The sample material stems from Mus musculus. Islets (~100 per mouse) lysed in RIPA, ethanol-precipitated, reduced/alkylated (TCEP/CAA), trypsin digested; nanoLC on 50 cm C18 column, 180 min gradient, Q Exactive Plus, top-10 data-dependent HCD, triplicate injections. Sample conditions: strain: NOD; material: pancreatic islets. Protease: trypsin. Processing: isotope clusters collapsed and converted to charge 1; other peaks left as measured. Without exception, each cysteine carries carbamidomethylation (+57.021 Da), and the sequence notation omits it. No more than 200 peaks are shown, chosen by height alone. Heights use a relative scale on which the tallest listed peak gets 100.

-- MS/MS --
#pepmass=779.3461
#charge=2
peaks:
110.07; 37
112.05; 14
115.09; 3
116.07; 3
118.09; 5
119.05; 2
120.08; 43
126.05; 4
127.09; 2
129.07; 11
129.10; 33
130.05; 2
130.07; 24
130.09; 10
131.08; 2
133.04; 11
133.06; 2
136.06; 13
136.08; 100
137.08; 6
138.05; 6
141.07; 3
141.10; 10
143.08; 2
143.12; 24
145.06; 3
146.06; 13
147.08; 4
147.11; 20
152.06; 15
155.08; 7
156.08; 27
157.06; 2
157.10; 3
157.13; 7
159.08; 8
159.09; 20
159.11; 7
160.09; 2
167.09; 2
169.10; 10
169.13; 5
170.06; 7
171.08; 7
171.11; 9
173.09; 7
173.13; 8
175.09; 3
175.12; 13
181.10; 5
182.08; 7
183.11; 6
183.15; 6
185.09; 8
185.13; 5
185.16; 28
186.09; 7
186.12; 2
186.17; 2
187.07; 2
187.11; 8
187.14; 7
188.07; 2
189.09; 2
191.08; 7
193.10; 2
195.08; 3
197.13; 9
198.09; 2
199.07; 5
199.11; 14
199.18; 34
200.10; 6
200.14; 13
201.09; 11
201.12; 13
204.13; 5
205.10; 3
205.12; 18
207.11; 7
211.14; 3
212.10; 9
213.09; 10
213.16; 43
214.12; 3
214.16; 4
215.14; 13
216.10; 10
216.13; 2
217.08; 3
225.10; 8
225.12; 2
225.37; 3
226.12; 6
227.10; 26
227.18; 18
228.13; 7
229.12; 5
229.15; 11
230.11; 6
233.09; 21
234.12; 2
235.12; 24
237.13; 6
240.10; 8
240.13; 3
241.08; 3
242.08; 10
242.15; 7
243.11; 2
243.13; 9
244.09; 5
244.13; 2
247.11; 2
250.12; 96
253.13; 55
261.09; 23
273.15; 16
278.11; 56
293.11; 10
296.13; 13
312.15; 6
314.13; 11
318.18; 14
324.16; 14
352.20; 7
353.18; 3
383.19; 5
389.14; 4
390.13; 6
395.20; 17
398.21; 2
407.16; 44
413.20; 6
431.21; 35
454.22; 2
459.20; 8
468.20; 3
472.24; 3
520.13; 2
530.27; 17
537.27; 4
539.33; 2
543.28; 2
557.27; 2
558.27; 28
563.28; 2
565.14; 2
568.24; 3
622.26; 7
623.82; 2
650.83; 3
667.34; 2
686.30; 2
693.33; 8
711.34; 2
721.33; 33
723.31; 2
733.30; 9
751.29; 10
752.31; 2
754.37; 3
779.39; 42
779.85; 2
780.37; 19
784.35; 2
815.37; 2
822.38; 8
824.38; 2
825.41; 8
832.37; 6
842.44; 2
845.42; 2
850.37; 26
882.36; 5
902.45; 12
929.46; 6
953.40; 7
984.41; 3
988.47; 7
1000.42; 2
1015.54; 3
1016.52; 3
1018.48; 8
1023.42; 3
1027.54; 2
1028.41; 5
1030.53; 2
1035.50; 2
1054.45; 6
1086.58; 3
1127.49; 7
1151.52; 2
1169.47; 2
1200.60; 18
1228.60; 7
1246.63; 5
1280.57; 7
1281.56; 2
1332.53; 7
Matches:
* NYEYYASHVPESV (firm)
Modifications: none | Chemical formula: C71H96N16O24 | Theoretical neutral mass: 1556.6783 Da | Cleavages seen: 10 of 12 | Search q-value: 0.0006 | Peptide ends: one end was not made by the enzyme | Order taken from the database: N1-Y2, P10-E11
Labelled peaks:
110.07 imm. H
118.09 y1
136.08 imm. Y
137.08 imm. Y iso1
187.11 y2-18
205.12 y2
250.12 a2
261.09 b2-17
278.11 b2
296.13 internal ASH
314.13 internal PES
324.16 internal SHV
389.14 b3-18
390.13 b3-17
395.20 internal ASHV
407.16 b3
413.20 y8^2
431.21 y4
459.20 internal YASH
530.27 y5
667.34 y6
754.37 y7
825.41 y8
988.47 y9
1000.42 a8
1028.41 b8
1127.49 b9
1280.57 y11